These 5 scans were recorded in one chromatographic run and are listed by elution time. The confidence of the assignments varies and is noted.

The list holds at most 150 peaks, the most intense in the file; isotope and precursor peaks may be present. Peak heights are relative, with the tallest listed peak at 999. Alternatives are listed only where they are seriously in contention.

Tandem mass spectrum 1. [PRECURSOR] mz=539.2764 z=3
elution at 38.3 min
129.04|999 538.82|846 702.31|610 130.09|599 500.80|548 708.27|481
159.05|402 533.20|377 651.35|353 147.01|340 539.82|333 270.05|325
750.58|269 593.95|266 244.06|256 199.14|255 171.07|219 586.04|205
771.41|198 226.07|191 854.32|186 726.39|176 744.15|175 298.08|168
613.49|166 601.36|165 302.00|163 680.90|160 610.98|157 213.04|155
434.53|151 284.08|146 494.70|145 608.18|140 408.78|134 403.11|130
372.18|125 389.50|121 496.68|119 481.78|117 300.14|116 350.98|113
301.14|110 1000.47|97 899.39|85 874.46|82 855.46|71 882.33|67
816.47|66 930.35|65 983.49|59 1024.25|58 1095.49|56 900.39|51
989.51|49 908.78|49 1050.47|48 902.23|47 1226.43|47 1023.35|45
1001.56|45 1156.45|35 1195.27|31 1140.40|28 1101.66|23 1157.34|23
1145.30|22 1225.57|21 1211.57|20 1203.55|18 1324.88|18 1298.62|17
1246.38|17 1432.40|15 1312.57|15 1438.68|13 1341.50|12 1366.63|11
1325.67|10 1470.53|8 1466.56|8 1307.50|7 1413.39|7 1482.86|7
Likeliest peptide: QWDWTQGRWPKK [99%]
Modified residues: none
Annotation:
129.04  y1-H2O
147.01  y1
159.05  immonium W
298.08  b2-NH3
372.18  y3
496.68  y11³⁺
500.80  y8²⁺
533.20  parent-H2O³⁺
593.95  y9²⁺
651.35  y10²⁺
726.39  b11-H2O²⁺
744.15  y11²⁺
771.41  y6
899.39  y7
900.39  y7 iso1
902.23  b7
983.49  y8-NH3
1000.47  y8
1001.56  y8 iso1
1226.43  b9-H2O

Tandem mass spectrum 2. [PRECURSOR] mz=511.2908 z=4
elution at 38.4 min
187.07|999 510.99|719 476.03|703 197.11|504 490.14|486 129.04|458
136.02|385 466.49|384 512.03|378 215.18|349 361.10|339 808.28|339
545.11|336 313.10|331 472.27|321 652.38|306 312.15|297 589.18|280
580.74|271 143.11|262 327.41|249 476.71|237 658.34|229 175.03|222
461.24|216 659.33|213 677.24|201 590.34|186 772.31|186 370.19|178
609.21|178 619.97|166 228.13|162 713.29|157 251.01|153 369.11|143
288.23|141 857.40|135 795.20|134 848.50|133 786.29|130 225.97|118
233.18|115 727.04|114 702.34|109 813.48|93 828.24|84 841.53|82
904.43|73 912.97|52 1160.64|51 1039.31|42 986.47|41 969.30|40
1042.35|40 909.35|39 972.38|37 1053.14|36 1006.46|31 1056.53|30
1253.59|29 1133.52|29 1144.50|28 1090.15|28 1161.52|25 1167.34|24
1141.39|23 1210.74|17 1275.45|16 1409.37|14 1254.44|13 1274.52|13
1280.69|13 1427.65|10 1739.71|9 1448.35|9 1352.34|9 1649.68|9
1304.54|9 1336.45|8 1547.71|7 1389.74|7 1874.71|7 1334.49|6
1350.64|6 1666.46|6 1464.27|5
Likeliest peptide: QKNIKLNLPAADFVSDIR [75%]; alternatively something unlisted [25%]
Annotation:
129.04  b2²⁺
175.03  y1
288.23  y2
369.11  y6²⁺
476.71  b8²⁺
490.14  y4
589.18  y5
904.43  y8-H2O

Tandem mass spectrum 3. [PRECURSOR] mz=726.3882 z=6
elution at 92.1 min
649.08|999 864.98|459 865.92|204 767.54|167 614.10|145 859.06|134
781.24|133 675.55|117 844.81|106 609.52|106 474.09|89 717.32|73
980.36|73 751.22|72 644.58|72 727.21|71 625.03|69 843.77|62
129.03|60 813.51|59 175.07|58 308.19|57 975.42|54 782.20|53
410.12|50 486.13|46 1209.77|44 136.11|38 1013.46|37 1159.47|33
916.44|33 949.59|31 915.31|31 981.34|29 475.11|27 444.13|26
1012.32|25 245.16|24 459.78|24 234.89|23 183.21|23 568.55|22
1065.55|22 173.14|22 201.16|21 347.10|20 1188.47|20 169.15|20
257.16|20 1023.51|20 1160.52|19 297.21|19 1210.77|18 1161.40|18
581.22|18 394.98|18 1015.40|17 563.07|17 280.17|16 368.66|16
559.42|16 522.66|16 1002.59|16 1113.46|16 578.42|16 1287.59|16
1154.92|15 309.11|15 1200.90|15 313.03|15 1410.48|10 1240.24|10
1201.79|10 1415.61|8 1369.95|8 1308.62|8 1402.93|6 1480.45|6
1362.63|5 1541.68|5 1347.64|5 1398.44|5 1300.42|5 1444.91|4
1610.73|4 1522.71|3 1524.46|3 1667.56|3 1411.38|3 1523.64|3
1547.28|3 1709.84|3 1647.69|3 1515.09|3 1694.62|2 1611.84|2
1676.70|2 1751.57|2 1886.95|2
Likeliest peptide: not identified

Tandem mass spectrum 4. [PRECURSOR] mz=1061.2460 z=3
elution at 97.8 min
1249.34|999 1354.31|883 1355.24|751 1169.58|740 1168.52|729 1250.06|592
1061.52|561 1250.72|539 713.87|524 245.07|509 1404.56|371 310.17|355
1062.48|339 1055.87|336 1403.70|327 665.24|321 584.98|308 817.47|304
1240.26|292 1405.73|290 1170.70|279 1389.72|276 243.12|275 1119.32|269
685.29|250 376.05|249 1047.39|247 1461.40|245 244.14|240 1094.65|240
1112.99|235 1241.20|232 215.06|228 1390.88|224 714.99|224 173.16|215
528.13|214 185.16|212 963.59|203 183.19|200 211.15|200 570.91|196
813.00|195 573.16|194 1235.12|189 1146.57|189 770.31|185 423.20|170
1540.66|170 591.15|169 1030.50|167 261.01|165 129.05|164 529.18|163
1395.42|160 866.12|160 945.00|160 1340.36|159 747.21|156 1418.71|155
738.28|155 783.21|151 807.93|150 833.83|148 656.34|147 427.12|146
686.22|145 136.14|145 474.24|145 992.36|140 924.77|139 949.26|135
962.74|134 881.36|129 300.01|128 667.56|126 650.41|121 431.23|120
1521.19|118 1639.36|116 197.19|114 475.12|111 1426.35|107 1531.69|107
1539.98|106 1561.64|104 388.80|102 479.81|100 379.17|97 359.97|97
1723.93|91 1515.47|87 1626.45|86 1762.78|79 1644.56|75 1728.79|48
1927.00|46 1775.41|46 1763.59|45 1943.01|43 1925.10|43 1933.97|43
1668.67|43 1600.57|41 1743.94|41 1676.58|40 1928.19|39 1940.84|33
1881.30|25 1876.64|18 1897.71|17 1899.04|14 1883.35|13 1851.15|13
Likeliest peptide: VPLPPRPANLLPPLNPTHPASTSEPIVLED [90%]
Modified residues: none
Annotation:
197.19  b2
245.07  y2-H2O
310.17  b3
376.05  y3
379.17  b7²⁺ or a4
584.98  b11²⁺
685.29  y6
686.22  y6 iso1
1047.39  b20²⁺
1168.52  b11
1240.26  b24-H2O²⁺
1249.34  b24²⁺
1354.31  b26²⁺
1403.70  b27²⁺
1925.10  b18

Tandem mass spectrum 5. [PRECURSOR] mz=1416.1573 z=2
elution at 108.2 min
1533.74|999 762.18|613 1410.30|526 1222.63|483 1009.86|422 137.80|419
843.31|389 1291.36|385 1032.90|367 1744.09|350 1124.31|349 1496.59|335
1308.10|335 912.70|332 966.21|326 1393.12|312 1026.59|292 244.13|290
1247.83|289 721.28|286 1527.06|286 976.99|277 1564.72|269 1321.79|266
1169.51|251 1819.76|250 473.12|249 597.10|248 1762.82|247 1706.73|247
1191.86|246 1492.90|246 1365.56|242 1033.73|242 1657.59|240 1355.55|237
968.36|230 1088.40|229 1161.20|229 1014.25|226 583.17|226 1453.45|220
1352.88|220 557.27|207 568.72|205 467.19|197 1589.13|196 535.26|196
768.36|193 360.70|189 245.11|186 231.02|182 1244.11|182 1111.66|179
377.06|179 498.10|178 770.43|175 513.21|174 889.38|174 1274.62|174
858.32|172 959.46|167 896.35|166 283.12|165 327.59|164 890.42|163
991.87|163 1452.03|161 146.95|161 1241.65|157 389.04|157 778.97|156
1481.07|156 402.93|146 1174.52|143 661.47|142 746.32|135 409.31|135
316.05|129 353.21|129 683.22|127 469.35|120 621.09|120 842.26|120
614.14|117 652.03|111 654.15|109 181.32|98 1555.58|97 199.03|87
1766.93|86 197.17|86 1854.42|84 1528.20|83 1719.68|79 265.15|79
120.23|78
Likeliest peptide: no confident match

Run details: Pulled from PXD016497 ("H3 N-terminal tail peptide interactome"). The biological material was derived from Xenopus laevis. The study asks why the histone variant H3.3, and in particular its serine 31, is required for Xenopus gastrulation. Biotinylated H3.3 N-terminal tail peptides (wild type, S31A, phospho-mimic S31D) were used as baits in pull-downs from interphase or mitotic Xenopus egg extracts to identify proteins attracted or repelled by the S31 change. Experimental condition: material: egg extract; extract: biotinylated H3.3 N-terminal tail peptide pull-down, streptavidin beads. The sample was digested using trypsin. The mass spectrometer used was Orbitrap Fusion, with HCD as the fragmentation method. Fragment m/z values are accurate only to about 0.5.